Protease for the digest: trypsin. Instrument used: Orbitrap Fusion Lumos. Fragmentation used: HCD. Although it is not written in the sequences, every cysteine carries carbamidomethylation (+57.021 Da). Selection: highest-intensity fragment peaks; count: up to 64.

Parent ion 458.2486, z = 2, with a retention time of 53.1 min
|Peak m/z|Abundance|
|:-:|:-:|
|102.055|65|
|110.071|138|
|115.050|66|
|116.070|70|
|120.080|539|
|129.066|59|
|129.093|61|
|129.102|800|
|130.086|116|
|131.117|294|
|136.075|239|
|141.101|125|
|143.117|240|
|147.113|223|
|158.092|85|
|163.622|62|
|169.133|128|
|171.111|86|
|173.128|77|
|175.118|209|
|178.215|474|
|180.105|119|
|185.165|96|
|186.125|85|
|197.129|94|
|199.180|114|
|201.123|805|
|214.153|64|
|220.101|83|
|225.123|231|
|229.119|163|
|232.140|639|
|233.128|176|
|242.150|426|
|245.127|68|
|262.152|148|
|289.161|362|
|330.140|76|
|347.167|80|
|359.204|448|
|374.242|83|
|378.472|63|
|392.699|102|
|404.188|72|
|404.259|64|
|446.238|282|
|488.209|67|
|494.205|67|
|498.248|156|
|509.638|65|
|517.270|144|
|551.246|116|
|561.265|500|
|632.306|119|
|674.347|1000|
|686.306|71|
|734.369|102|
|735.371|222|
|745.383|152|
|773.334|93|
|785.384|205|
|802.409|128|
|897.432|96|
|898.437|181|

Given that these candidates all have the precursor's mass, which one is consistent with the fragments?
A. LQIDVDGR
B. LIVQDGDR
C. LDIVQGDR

A, that is, LQIDVDGR. b and y ions matched to peaks: 8 for A, 3 for B and 4 for C.

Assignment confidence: 0.99
Peak assignments:
- y6, 674.347
- y2, 232.140
- y5, 561.265
- b2, 242.150
- y4, 446.238
- b2-NH3, 225.123
- y1, 175.118
- y7-NH3, 785.384
- y7, 802.409
- y7-H2O++, 392.699
- y1-NH3, 158.092
- y3, 347.167
- y3-NH3, 330.140
- a2, 214.153